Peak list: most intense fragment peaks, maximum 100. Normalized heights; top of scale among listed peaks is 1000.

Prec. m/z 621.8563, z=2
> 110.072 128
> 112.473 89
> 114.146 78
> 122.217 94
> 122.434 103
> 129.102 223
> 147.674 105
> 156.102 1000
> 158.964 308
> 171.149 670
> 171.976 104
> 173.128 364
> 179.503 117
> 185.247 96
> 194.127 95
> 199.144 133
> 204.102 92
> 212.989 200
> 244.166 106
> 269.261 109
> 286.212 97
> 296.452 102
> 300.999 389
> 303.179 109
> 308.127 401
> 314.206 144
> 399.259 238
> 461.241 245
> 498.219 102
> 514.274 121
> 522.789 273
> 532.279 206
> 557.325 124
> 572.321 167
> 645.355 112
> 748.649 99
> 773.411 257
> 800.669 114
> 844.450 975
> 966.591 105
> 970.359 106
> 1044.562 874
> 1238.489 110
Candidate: VVK[+72.0211]AQLQEQK - high, 90%
Mods: lactylation on K3; Calculated monoisotopic mass: 1241.6980 Da; Precursor mass error: +0.1 ppm; Explained intensity: 44%; Precursor neutral mass: 1241.698 Da; Order taken from the database: Q7-K10
Labelled peaks: 129.102 = y1-H2O+, 171.149 = a2+, 199.144 = b2+, 399.259 = b3+, 514.274 = y8-NH3++, 522.789 = y8++, 532.279 = y4+, 572.321 = y9++, 645.355 = y5+, 773.411 = y6+, 844.450 = y7+, 1044.562 = y8+

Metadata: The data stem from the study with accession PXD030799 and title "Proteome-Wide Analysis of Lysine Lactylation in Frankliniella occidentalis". Derived from Frankliniella sp. BIOUG14947-G11. Whole thrips ground in liquid nitrogen, urea lysis, TCA precipitation, trypsin digestion, anti-L-lactyllysine antibody immunoaffinity enrichment; nanoLC reversed-phase C18, 60 min gradient, Orbitrap data-dependent MS/MS (HCD). Recorded for this sample: material: whole insect; extract: anti-lactyllysine immunoaffinity enrichment. Proteins were proteolysed with trypsin. Instrument used: Q Exactive HF. Fragmentation used: HCD.